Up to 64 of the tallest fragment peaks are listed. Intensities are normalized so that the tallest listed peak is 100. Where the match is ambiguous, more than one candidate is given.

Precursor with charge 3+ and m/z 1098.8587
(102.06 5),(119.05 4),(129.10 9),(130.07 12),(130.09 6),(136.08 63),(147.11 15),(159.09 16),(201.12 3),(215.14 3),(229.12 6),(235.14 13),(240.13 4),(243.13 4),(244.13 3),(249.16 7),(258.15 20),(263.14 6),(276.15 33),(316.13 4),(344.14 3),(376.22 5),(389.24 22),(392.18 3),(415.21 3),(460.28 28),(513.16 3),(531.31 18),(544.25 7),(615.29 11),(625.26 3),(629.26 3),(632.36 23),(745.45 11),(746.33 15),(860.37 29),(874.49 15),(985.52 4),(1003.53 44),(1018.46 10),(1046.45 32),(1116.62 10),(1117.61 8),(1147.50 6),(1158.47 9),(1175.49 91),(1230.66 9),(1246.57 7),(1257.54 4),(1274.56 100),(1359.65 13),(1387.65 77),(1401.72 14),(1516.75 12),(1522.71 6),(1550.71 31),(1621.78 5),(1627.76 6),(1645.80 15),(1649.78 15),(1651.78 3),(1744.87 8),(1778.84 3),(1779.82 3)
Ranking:
1) [-17.0265]-QRFEAMNWEVLYVEDGNNIEELTAAIEK	confident, 99%
Mass error: -0.2 ppm
Share of listed intensity explained: 94%
From protein: Transketolase (tkt, P45694)
Location: 204-231
Taxon: Bacillus subtilis
Interpreted peaks: 102.06 (immonium E), 129.10 (y1-H2O), 130.09 (y1-NH3), 136.08 (immonium Y), 147.11 (y1), 159.09 (immonium W), 201.12 (int(EV-CO)), 215.14 (int(LT)), 229.12 (int(EV)), 235.14 (int(YV-CO)), 243.13 (int(IE)), 244.13 (int(TAA)), 258.15 (y2-H2O), 263.14 (int(YV)), 276.15 (y2), 316.13 (int(WE)), 344.14 (int(VED)), 376.22 (int(VLY)), 389.24 (y3), 392.18 (int(YVE)), 415.21 (b3), 460.28 (y4), 531.31 (y5), 544.25 (b4), 615.29 (b5), 632.36 (y6), 745.45 (y7), 746.33 (b6), 860.37 (b7), 874.49 (y8), 985.52 (y9-H2O), 1003.53 (y9), 1018.46 (a8), 1046.45 (b8), 1116.62 (y10), 1147.50 (a9), 1158.47 (b9-NH3), 1175.49 (b9), 1230.66 (y11), 1246.57 (a10), 1257.54 (b10-NH3), 1274.56 (b10), 1359.65 (a11), 1387.65 (b11), 1401.72 (y13), 1516.75 (y14), 1522.71 (a12), 1550.71 (b12), 1621.78 (a13), 1645.80 (y15), 1649.78 (b13), 1744.87 (y16)

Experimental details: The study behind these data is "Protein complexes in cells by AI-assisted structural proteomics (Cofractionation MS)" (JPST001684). Species sampled: Bacillus subtilis subsp. subtilis str. 168. Sample details: strain: 168. Digestion was done with trypsin. The mass spectrometer used for acquisition was Q Exactive.